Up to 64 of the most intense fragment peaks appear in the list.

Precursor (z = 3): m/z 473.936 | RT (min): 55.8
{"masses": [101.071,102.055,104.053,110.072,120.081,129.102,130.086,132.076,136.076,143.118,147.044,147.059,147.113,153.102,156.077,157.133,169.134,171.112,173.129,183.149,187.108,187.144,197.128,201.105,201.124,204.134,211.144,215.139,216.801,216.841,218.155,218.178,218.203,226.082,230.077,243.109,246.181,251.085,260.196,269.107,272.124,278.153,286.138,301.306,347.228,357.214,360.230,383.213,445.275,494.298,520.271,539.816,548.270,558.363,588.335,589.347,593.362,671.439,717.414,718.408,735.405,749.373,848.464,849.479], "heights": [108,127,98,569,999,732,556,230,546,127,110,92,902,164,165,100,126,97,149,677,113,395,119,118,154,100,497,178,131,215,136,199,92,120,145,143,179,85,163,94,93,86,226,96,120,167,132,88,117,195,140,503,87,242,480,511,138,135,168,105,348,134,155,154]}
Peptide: NQVSREIVFTVK, 99%
Modifications: none
Chemical formula: C63H106N18O19
Backbone bonds with an ion: 7 of 11
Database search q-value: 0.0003
From protein: Lathosterol oxidase (Sc5d, O88822)
Protein's organism: Mus musculus
Labelled peaks: 147.113 is y_1, 246.181 is y_2, 347.228 is y_3, 494.298 is y_4, 593.362 is y_5, 539.816 is y_9++, 589.347 is y_10++, 243.109 is b_2, 129.102 is y_1-H2O, 130.086 is y_1-NH3, 226.082 is b_2-NH3, 360.230 is IVF internal, 101.071 is imm(Q), 102.055 is imm(E), 120.081 is imm(F)

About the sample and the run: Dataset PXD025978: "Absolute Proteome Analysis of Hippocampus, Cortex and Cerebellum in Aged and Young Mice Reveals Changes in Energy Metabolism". The sample comes from Mus musculus. Recorded for this sample: strain: C57BL/10J; extract: SDS lysate, MED FASP LysC and trypsin digest. The peptides result from digestion with trypsin. Run on Q Exactive HF, fragmented with HCD.